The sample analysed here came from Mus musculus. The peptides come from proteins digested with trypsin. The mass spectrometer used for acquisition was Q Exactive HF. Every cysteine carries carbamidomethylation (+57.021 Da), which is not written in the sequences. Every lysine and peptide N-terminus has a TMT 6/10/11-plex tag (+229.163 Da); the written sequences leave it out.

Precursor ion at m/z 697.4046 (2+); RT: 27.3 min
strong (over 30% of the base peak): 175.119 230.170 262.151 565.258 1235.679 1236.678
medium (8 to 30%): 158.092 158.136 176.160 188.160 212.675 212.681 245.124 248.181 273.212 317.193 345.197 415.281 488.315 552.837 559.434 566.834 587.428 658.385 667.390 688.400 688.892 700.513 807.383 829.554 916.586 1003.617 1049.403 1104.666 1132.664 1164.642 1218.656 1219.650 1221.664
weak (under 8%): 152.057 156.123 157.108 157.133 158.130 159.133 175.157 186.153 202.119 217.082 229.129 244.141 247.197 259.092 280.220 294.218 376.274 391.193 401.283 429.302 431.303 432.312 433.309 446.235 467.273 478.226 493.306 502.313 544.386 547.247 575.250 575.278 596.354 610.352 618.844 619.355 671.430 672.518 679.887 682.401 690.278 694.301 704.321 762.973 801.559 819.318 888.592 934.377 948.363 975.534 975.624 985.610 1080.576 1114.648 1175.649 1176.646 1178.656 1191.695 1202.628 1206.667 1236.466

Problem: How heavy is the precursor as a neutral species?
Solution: 1392.795 Da, found by subtracting 1.00728 from the m/z and multiplying the difference by 2.

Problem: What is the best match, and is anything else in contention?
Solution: KLESSESR - 0.99

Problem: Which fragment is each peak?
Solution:
y1-H2O: 157.108
y1-NH3: 158.092
y1: 175.119
int(ES): 217.082
tag ion: 230.170
y2-H2O: 244.141
y2-NH3: 245.124
y2: 262.151
y3: 391.193
y4: 478.226
b5-H2O++: 493.306
b5++: 502.313
y5-H2O: 547.247
a1: 559.434
y5: 565.258
b6++: 566.834
b1: 587.428
b7++: 610.352
a2: 672.518
precursor-H2O++: 688.400
precursor-NH3++: 688.892
y6: 694.301
b2: 700.513
a3: 801.559
y7: 807.383
b3: 829.554
a4: 888.592
b4: 916.586
a5: 975.624
b5-H2O: 985.610
b5: 1003.617
a6: 1104.666
b6-H2O: 1114.648
b6: 1132.664